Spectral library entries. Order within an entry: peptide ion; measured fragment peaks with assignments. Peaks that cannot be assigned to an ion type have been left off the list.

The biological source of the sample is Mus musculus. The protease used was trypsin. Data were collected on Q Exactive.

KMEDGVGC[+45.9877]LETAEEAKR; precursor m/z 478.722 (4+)
145.097	14	int TA-28
173.092	14	int TA
175.119	36	y1
179.031	15	int GC[+45.9877]-28
207.026	15	int GC[+45.9877]
215.140	25	int LE-28
243.133	22	int LE
303.215	13	y2
307.663	9	y5-18^2+
320.110	12	int GC[+45.9877]L
352.192	24	y6^2+
374.251	35	y3
389.186	16	b3
402.715	57	y7^2+
458.233	55	y8-18^2+
467.234	49	y8^2+
503.295	36	y4
504.211	9	b4
523.778	26	y9^2+
543.222	14	b5-18
561.235	77	b5
626.784	19	y11^2+
632.338	63	y5
660.303	18	b6
703.375	67	y6
717.326	21	b7
804.422	100	y7
866.320	11	b8
915.451	15	y8-18
933.464	52	y8
Posterior probability: 0.99

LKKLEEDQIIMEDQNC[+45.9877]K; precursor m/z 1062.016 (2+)
242.187	46	b2
296.109	37	y2
370.283	26	b3
410.153	40	y3
465.356	16	b4-18
483.368	45	b4
520.202	19	y4-18
521.187	42	y4-17
538.213	49	y4
612.407	22	b5
653.238	66	y5
741.446	25	b6
782.279	42	y6
856.466	52	b7
913.323	100	y7
941.422	39	y15^2+
941.925	67	y15^2+ isotope
984.542	32	b8
1026.402	76	y8
1053.501	21	p-17^2+
1054.005	33	p-17^2+ isotope
1097.624	53	b9
1139.491	25	y9
1210.700	50	b10
1267.557	38	y10
1341.744	18	b11
1382.579	27	y11
1511.609	27	y12
1512.601	29	y12 isotope
1585.815	16	b13
1586.808	19	b13 isotope
1640.657	50	y13
1753.754	32	y14
1754.749	41	y14 isotope
Posterior probability: 0.99